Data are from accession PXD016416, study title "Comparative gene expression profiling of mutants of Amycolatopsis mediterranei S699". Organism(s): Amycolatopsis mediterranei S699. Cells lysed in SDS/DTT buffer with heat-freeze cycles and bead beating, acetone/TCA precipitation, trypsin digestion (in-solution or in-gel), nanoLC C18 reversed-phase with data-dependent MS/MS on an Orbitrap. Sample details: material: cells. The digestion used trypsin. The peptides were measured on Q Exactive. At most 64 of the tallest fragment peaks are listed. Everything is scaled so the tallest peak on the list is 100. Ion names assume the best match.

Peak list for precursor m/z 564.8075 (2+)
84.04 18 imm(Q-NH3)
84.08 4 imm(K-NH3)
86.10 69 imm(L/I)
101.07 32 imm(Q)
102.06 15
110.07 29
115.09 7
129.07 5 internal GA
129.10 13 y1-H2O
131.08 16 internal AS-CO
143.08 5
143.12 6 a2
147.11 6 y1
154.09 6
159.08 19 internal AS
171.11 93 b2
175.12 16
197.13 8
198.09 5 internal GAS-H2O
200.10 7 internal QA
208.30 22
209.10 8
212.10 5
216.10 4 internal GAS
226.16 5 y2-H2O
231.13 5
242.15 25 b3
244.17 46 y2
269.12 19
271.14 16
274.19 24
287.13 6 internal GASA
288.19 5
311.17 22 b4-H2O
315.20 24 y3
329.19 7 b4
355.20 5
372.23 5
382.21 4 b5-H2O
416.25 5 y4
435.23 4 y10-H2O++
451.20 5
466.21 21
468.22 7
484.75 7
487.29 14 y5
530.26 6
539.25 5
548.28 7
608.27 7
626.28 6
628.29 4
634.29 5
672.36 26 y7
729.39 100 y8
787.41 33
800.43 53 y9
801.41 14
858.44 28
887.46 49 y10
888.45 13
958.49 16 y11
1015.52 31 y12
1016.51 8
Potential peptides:
* LGASAGGQATAPK (confidence 0.90)
Mods: none; Precursor error: +6.2 ppm; Matched intensity: 66%; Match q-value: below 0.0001